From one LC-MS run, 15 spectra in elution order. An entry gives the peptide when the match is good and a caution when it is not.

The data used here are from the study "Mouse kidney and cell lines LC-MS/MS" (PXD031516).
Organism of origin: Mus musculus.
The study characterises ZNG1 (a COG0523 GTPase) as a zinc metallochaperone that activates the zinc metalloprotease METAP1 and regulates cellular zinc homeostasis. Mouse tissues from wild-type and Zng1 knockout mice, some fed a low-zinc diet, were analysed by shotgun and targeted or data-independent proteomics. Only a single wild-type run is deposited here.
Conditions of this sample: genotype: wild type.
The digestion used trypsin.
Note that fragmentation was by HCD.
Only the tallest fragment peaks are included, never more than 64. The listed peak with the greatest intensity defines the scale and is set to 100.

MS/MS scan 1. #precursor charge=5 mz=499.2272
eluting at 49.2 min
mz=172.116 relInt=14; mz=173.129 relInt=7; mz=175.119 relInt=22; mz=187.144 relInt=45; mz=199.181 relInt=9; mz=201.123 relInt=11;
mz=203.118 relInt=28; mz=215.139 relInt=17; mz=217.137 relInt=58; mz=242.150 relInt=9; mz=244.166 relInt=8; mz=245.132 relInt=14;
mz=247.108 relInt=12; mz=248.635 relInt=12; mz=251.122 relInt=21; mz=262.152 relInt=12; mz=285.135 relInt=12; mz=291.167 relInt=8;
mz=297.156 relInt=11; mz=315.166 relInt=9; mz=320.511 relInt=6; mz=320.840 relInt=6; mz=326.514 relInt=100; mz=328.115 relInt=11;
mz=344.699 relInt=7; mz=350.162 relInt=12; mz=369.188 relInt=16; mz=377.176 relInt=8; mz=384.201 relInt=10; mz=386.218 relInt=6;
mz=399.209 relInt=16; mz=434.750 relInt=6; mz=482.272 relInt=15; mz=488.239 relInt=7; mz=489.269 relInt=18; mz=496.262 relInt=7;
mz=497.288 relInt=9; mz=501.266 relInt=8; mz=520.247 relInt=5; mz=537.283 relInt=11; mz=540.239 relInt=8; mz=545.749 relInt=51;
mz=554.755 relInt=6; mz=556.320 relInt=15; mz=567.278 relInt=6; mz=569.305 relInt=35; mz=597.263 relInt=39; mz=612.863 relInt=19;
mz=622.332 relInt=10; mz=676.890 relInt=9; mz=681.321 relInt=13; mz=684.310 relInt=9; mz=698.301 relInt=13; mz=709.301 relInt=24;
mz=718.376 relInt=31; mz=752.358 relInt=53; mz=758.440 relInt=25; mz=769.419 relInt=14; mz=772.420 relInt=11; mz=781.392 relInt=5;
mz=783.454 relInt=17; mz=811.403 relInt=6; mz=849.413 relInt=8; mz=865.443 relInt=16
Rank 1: unidentified

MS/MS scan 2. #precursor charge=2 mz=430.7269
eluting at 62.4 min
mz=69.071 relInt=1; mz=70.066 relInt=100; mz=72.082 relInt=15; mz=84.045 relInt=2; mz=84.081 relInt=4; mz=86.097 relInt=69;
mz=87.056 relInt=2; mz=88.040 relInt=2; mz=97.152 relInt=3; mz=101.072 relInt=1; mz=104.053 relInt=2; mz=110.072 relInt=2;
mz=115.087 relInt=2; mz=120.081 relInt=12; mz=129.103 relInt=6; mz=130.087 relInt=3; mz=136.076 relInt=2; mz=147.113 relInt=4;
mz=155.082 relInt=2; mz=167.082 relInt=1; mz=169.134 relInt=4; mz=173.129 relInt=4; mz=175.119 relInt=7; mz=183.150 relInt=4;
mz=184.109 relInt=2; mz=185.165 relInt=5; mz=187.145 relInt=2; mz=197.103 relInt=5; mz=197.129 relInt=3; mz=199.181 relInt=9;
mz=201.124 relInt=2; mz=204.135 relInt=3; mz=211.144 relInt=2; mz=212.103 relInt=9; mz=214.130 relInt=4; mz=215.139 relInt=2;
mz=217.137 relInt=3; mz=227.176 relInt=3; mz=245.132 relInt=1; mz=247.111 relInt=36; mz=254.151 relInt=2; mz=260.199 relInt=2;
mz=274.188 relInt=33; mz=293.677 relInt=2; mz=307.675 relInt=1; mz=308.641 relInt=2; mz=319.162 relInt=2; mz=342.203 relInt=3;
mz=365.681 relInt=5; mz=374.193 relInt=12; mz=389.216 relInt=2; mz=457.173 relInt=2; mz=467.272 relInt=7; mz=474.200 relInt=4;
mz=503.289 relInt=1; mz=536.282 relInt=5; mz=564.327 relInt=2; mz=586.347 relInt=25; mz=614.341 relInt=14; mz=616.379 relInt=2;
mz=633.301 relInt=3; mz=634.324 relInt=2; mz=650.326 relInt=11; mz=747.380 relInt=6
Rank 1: not identified

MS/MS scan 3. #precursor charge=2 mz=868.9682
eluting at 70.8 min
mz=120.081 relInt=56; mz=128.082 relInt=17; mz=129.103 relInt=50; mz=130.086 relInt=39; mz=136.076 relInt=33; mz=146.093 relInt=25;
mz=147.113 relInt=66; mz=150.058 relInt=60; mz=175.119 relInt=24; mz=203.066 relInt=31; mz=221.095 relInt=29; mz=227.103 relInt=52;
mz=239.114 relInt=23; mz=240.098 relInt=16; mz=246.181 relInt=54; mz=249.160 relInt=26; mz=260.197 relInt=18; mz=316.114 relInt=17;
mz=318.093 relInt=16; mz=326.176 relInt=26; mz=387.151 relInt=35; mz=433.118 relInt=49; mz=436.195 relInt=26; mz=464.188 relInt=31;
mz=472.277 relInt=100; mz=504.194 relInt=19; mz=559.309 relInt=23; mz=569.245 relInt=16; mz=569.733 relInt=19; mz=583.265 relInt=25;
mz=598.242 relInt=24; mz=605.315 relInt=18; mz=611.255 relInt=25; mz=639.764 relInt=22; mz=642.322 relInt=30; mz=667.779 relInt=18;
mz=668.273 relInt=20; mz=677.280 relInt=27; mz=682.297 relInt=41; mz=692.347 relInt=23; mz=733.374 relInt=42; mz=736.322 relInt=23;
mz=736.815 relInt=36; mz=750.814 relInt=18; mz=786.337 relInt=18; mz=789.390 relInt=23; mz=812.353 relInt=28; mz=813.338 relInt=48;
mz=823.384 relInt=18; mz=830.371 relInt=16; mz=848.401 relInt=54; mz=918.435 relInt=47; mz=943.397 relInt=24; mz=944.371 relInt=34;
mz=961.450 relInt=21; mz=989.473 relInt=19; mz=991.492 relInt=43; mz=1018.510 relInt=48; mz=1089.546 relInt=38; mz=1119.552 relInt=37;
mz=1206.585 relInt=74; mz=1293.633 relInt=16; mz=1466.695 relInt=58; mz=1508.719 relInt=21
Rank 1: none found
Some peaks fit a peptide that may have been co-isolated: SDDDVSGAGELSSEELK (2+), giving y1 at 147.113, b2 at 203.066, y2 at 260.197, b3 at 318.093, b4 at 433.118, y5 at 605.315, y6 at 692.347, y9 at 991.492, y11 at 1119.552, y12 at 1206.585

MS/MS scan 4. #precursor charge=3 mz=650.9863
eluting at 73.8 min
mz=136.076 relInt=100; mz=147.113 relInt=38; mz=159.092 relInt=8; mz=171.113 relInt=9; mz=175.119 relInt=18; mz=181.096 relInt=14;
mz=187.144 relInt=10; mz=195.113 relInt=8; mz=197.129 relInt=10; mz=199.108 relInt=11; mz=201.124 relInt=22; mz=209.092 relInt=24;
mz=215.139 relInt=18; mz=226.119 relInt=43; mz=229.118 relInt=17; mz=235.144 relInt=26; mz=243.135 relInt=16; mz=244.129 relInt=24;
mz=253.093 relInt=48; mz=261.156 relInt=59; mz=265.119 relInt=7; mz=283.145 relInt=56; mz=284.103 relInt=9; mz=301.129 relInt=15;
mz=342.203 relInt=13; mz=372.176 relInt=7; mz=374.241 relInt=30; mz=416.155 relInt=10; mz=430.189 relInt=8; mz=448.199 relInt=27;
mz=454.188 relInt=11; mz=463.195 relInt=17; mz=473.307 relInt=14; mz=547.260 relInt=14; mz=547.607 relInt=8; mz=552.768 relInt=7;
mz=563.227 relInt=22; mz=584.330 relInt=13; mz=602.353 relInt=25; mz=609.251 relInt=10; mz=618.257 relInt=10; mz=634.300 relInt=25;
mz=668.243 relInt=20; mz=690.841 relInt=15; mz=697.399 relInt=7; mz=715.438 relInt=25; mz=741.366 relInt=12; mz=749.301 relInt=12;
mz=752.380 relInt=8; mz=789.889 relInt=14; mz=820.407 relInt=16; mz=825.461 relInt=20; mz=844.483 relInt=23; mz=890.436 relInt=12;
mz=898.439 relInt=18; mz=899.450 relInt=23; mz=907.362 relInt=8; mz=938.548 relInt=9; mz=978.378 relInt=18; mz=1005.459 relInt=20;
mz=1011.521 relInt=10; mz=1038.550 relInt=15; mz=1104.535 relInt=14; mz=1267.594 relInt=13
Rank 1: no peptide assigned

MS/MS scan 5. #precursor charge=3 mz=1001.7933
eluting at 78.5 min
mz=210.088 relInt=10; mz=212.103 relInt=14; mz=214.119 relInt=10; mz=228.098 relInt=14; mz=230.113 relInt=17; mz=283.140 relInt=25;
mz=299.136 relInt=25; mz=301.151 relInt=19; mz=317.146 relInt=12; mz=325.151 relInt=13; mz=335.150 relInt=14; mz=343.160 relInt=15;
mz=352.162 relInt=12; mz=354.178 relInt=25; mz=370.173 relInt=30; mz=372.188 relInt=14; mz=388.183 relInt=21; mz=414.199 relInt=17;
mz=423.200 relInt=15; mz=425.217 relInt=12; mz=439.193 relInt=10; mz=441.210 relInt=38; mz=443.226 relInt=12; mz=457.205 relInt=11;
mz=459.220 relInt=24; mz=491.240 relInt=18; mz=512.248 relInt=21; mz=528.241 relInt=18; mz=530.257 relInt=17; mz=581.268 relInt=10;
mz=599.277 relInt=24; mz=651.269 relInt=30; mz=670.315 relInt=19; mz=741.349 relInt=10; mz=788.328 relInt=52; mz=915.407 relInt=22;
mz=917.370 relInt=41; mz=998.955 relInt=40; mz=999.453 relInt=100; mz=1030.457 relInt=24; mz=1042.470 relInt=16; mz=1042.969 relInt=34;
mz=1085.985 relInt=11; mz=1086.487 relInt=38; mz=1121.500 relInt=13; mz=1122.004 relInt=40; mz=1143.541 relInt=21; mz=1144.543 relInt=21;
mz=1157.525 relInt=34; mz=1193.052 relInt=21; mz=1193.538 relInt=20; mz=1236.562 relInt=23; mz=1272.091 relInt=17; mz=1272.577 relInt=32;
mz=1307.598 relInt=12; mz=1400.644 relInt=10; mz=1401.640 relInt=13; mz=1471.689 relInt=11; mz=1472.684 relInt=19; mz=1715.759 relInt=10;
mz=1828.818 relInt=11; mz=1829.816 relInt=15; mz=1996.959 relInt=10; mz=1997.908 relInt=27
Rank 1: not identified

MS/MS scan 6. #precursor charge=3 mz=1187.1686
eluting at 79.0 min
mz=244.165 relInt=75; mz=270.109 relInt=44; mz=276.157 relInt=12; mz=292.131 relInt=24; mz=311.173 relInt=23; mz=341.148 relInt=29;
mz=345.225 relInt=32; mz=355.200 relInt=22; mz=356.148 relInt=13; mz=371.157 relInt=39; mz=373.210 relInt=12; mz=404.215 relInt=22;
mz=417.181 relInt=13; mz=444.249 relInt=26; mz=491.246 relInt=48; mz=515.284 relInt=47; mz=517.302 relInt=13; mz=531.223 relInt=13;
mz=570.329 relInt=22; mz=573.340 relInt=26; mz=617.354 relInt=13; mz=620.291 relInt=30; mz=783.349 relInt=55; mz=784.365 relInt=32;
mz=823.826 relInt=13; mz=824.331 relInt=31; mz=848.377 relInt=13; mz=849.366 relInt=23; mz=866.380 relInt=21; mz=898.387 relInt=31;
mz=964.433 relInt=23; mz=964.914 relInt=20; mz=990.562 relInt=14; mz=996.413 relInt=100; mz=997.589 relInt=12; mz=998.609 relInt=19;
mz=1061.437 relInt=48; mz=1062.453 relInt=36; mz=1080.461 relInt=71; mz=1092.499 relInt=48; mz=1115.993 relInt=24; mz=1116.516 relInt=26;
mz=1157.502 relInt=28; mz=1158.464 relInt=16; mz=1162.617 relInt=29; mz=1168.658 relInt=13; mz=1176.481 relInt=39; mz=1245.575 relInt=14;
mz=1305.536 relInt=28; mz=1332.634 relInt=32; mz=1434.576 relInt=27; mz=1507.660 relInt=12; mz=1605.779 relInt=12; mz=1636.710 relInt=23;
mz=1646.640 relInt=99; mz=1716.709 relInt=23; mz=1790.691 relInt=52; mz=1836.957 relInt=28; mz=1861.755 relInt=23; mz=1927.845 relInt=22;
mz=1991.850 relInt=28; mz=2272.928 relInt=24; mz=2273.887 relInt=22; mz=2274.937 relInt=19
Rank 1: unidentified

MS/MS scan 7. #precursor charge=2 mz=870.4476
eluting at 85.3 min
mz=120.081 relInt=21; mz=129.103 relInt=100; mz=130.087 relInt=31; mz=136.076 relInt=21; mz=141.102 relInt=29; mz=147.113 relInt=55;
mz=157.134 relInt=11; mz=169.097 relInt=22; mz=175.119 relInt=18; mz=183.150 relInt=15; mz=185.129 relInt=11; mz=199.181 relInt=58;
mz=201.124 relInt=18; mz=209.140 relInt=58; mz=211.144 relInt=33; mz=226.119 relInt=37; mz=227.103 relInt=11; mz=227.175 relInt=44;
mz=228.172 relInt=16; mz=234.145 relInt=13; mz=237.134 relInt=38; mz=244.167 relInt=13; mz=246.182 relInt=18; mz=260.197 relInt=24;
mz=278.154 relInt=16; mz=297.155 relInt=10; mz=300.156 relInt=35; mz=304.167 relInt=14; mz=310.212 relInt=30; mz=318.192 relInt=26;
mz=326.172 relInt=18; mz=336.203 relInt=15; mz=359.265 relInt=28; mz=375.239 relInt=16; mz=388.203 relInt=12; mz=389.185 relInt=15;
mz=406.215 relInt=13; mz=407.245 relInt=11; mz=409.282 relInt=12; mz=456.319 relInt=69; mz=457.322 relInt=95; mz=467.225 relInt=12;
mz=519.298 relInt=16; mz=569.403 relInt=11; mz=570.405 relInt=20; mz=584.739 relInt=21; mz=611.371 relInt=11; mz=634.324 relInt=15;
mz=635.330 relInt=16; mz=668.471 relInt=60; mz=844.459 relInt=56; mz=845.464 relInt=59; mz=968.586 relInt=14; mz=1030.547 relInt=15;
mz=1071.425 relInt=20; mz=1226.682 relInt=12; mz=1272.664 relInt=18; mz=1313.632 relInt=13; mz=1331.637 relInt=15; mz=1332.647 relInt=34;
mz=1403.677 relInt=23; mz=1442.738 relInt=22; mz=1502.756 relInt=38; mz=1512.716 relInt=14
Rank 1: none found

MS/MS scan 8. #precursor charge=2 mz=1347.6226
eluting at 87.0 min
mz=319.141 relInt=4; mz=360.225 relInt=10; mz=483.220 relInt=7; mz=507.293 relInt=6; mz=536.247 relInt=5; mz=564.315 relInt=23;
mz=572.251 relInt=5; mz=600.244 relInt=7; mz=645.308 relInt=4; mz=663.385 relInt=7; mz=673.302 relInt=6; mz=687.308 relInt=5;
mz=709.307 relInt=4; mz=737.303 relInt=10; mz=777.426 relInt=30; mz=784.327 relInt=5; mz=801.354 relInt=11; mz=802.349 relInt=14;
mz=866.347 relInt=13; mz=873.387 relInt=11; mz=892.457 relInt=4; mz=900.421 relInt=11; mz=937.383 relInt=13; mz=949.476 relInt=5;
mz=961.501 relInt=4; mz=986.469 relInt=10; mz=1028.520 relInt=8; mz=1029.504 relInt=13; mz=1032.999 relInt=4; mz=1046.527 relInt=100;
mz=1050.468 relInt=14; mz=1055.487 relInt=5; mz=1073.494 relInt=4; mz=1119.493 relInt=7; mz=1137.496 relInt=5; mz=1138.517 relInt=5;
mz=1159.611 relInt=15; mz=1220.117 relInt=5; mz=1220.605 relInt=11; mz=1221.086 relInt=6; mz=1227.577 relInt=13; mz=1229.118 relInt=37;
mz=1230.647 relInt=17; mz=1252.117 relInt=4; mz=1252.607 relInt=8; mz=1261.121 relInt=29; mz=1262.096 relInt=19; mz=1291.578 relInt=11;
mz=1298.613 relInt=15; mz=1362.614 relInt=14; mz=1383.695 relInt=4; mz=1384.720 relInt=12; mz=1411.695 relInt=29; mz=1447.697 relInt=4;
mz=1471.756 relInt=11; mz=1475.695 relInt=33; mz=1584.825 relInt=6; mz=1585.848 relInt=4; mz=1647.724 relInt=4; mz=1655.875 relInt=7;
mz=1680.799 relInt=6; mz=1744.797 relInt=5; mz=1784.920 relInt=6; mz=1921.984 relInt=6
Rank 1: unassigned

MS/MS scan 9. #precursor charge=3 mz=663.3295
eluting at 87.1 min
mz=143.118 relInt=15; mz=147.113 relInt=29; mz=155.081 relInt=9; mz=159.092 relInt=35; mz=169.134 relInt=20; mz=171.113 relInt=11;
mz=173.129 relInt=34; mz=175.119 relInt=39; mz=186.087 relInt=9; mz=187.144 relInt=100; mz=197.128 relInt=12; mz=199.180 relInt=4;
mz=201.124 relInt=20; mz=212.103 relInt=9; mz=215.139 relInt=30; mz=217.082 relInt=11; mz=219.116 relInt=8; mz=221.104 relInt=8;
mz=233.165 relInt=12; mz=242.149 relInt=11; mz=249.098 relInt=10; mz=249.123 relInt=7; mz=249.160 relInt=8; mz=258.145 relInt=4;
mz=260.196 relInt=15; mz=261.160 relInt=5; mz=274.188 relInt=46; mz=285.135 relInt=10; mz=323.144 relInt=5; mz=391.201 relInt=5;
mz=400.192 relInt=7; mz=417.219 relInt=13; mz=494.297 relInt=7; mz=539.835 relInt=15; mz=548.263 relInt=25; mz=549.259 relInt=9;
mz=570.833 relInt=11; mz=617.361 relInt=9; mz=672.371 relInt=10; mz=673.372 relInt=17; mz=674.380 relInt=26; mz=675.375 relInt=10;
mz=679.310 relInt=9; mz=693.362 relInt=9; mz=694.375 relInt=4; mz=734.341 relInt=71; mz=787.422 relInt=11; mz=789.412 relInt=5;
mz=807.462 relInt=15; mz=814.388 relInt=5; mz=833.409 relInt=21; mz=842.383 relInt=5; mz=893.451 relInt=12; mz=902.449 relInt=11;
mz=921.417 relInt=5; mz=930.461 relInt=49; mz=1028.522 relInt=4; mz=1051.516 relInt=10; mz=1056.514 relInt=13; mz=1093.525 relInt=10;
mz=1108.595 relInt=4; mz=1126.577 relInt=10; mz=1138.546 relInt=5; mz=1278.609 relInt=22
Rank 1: none found

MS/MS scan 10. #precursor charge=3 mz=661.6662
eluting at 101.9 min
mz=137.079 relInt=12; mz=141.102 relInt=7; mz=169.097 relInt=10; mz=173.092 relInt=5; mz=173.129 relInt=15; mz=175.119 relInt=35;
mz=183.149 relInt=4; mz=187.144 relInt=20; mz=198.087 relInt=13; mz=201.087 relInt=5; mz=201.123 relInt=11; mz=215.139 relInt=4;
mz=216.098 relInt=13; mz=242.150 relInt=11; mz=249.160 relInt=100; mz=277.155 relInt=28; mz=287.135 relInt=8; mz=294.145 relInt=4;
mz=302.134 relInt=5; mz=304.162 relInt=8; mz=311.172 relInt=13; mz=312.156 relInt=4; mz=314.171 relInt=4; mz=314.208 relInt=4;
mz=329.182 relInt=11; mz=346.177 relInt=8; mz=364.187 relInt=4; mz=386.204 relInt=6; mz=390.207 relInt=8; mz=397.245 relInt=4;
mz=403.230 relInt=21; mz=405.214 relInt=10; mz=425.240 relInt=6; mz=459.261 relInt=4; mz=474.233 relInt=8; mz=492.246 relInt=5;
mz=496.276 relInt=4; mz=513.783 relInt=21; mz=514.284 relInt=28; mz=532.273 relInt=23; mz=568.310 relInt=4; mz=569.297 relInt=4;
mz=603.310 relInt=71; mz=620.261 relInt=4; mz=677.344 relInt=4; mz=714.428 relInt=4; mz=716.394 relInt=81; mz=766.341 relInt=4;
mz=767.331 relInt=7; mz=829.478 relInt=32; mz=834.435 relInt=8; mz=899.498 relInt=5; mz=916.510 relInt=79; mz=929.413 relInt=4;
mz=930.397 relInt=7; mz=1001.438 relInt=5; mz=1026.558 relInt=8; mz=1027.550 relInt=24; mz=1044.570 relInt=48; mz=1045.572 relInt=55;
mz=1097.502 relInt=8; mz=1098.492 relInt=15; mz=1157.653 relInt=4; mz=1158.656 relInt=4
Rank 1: not identified

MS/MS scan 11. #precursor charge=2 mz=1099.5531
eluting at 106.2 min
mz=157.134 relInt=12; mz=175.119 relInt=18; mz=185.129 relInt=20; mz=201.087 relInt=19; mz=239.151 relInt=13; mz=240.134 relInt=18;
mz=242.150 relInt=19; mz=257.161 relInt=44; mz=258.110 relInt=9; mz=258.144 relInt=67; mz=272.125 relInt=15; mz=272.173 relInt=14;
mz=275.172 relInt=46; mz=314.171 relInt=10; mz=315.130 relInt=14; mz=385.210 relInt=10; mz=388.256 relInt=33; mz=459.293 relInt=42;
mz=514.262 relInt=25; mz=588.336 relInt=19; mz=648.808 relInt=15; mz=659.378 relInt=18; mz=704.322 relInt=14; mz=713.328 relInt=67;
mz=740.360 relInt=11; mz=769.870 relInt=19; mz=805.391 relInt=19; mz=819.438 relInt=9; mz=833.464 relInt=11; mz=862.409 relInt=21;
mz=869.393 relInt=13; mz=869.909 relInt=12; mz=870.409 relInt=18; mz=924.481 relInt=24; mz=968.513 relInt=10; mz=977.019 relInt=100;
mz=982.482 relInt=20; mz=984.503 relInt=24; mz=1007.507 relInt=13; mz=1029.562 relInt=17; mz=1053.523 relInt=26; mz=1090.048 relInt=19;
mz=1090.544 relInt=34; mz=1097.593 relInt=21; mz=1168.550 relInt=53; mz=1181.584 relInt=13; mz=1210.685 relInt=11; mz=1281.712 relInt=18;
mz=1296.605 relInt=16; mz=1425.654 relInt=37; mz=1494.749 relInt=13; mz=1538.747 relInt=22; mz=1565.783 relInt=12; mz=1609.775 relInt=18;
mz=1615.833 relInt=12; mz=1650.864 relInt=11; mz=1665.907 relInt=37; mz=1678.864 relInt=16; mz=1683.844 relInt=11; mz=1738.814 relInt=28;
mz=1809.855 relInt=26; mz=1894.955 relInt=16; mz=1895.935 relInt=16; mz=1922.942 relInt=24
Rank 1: EDIRPEEIADQELAEAIQK selected as M+1 (90%)
Annotated peaks: y17(2+) at 977.019, y2-NH3 at 258.144, b12(2+) at 713.328, b10 at 1168.550, y2 at 275.172, y2-H2O at 257.161, y4 at 459.293, b12 at 1425.654, p-NH3(2+) at 1090.544, y3 at 388.256, b15 at 1738.814, b9 at 1053.523, b16 at 1809.855, b4 at 514.262, b17 at 1922.942, b13 at 1538.747, b8 at 982.482, internal IA at 185.129, y5 at 588.336, b13(2+) at 769.870, b14(2+) at 805.391, internal IQ at 242.150, internal AE at 201.087, p-H2O(2+) at 1090.048, b14 at 1609.775, y6 at 659.378, b15(2+) M+1 at 870.409, y9 at 1029.562, b11 at 1296.605, b11(2+) at 648.808, internal AEA at 272.125, b12-H2O(2+) at 704.322, internal ADQ at 315.130, b7 at 869.393, internal IA-CO at 157.134, b15(2+) at 869.909, b6 at 740.360, y15 at 1683.844, internal LAEA at 385.210, y17-NH3(2+) at 968.513, internal EIA at 314.171, internal QE at 258.110

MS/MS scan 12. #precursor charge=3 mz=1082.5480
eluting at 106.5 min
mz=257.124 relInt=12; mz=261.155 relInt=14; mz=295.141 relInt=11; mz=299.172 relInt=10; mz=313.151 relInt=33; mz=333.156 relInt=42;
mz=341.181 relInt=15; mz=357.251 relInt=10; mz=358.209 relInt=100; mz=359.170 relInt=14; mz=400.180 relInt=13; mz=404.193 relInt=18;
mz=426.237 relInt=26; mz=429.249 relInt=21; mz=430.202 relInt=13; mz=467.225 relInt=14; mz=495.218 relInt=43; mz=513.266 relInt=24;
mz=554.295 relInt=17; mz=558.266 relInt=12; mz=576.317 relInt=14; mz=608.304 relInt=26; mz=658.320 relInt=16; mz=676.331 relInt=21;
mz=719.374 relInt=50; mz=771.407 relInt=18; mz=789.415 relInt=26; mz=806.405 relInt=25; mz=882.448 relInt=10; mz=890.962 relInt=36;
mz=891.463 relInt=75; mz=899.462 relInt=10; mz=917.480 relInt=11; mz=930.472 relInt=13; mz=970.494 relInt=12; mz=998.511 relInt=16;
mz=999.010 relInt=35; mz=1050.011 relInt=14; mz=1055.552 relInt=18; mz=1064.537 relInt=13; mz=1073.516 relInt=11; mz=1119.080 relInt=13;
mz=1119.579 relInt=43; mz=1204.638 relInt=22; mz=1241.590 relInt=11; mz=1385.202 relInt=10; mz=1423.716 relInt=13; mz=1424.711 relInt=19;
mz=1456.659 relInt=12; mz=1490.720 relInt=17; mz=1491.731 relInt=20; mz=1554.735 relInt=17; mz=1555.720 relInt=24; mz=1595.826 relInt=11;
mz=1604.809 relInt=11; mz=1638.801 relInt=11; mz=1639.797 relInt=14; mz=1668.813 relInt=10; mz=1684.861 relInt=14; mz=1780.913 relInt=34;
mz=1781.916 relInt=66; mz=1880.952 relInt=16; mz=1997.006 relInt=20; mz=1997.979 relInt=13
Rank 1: unknown

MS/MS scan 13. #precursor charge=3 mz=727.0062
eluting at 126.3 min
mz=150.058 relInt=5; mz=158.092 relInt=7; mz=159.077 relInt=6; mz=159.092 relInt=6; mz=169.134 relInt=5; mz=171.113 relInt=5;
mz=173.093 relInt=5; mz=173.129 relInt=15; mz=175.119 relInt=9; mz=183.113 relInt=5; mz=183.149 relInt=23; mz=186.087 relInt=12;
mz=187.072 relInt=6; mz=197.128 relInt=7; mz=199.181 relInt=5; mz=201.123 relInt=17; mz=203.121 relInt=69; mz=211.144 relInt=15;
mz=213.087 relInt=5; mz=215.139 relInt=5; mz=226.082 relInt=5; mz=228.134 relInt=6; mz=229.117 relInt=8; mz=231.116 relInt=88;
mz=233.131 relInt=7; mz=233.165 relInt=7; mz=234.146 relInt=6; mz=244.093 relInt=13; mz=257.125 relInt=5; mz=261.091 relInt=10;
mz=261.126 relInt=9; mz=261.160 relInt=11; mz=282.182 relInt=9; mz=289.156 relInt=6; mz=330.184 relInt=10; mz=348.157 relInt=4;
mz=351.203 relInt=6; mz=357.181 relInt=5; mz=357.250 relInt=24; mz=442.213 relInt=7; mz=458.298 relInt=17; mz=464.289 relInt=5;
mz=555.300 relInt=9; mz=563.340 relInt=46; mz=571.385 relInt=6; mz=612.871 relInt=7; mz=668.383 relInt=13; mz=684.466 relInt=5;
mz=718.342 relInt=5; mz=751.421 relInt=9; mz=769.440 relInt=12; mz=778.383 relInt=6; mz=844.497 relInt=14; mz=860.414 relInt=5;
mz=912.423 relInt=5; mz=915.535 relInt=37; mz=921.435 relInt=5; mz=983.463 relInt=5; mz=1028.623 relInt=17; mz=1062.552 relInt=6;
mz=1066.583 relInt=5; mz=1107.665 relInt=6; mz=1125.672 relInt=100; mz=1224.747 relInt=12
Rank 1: no reliable match

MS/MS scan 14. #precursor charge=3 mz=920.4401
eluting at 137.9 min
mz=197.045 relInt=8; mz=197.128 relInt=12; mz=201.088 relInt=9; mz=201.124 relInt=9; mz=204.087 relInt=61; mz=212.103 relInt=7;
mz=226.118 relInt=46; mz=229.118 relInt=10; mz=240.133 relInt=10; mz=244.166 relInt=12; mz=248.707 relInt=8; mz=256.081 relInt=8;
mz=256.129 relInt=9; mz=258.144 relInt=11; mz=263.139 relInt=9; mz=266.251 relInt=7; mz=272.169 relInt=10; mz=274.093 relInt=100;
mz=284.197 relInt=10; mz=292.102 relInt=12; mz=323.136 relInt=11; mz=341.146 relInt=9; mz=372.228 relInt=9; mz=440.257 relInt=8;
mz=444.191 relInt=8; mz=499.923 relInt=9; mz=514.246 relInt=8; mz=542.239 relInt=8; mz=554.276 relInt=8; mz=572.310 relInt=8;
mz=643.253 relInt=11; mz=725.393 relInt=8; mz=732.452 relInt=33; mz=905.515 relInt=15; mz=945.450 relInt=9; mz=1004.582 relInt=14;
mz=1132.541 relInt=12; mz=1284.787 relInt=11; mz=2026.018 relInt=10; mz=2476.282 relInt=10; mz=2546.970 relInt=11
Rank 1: none found

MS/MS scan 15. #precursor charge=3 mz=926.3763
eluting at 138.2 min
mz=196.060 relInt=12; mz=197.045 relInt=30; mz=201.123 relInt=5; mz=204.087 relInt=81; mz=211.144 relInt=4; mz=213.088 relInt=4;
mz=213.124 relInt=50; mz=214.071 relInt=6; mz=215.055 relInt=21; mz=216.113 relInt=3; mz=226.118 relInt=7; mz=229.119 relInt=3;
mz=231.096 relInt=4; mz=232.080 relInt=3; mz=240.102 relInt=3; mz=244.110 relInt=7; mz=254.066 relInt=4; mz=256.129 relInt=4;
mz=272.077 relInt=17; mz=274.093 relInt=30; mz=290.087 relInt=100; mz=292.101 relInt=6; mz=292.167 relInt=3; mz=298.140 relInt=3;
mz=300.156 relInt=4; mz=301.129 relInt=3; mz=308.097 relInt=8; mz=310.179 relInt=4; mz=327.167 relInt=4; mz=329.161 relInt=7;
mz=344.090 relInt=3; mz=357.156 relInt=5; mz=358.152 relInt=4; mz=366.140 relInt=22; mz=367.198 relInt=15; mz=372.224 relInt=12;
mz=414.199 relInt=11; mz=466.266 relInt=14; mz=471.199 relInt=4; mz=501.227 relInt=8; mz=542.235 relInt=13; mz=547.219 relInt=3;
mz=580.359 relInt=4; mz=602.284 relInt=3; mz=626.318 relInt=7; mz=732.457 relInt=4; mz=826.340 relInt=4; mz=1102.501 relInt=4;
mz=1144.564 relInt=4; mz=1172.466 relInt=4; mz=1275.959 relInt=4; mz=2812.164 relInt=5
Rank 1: unassigned